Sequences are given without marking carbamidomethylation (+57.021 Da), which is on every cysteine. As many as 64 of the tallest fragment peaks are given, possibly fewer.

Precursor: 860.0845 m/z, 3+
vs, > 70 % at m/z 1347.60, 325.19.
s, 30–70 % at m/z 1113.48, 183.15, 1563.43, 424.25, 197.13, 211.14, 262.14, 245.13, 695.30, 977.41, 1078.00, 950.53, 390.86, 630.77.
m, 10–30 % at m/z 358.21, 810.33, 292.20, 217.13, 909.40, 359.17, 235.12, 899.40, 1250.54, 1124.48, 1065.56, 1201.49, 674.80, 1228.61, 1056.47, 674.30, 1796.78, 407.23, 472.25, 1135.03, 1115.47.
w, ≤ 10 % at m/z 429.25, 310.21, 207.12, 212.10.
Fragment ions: [(262.14, "y2"), (695.30, "y6"), (810.33, "y7"), (909.40, "y8"), (1056.47, "y9"), (1113.48, "y10"), (1250.54, "y11"), (1347.60, "y12"), (674.30, "y12^2"), (899.40, "y16^2"), (1078.00, "y19^2"), (1135.03, "y20^2"), (197.13, "b2"), (310.21, "b3"), (424.25, "b4"), (292.20, "b3-H2O"), (407.23, "b4-NH3"), (183.15, "internal-PL-CO"), (207.12, "internal-PH-CO"), (211.14, "internal-PL"), (212.10, "internal-NP"), (217.13, "internal-PF-CO"), (235.12, "internal-PH"), (245.13, "internal-PF"), (325.19, "internal-PLN"), (358.21, "internal-PFL"), (359.17, "internal-NPF"), (429.25, "internal-PFLA"), (472.25, "internal-LNPF"), (674.80, "y12^2 M+1")]
Best match: VPLNPFLAN[+0.9840]TYPHGFVDCSSVDK
ID confidence: moderate
Also possible: VPLNPFLANTYPHGFVDCSSVDK via the M+1 peak (very weak)
A deamidated peptide is hard to tell from a heavier isotope of the unmodified one.
Organism: Rattus norvegicus

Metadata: Species: Rattus norvegicus. Conditions of this sample: method: nanoLC-MS/MS, data-dependent acquisition, label-free. The protease used was trypsin.